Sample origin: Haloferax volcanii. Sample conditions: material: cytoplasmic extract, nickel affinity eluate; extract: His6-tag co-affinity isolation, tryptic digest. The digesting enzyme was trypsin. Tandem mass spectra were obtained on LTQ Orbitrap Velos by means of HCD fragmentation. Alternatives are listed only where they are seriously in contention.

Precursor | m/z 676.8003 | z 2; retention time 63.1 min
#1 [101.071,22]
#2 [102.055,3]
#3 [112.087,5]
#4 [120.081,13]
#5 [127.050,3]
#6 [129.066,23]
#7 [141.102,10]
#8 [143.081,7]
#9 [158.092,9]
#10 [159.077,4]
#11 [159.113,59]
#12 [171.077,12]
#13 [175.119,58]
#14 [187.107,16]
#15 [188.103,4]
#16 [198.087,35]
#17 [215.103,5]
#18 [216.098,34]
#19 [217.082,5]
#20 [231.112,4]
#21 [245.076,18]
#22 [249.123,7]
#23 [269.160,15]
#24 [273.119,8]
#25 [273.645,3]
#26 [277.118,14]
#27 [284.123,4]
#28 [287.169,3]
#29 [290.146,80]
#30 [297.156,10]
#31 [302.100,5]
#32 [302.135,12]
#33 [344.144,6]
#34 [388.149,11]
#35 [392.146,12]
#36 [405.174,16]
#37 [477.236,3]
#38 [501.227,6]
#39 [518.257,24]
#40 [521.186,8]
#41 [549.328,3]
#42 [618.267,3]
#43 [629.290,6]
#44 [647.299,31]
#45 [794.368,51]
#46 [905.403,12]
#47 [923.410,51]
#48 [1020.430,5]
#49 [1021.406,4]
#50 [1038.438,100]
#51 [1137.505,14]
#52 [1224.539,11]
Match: GASVDEFELDDR
Estimated confidence: 0.99
Other candidates: none
Mods: none
Elemental formula: C56H85N15O24
Precursor error: -2.3 ppm
Share of listed intensity explained: 92%
Backbone bonds with an ion: 10 of 11
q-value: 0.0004
Source protein: Lysine biosynthesis protein LysX (lysX, A0A558G954)
Measured neutral mass: 1351.586 Da
Assignments: {"a2": 101.07, "imm E": 102.06, "imm R-NH3": 112.09, "imm F": 120.08, "b2": 129.07, "y1-NH3": 158.09, "int. AS": 159.08, "int. SV-CO": 159.11, "y1": 175.12, "int. SV": 187.11, "a3": 188.10, "b3-H2O": 198.09, "int. VD": 215.10, "b3": 216.10, "int. DE-CO": 217.08, "int. DE": 245.08, "int. EF-CO": 249.12, "y2-NH3": 273.12, "int. EF": 277.12, "int. SVD-H2O": 284.12, "y2": 290.15, "b4-H2O": 297.16, "int. SVD": 302.14, "int. VDE": 344.14, "y3-NH3": 388.15, "int. DEF": 392.15, "y3": 405.17, "y4-NH3": 501.23, "y4": 518.26, "int. DEFE": 521.19, "y5-H2O": 629.29, "y5": 647.30, "y6": 794.37, "y7-H2O": 905.40, "y7": 923.41, "y8-H2O": 1020.43, "y8-NH3": 1021.41, "y8": 1038.44, "y9": 1137.51, "y10": 1224.54}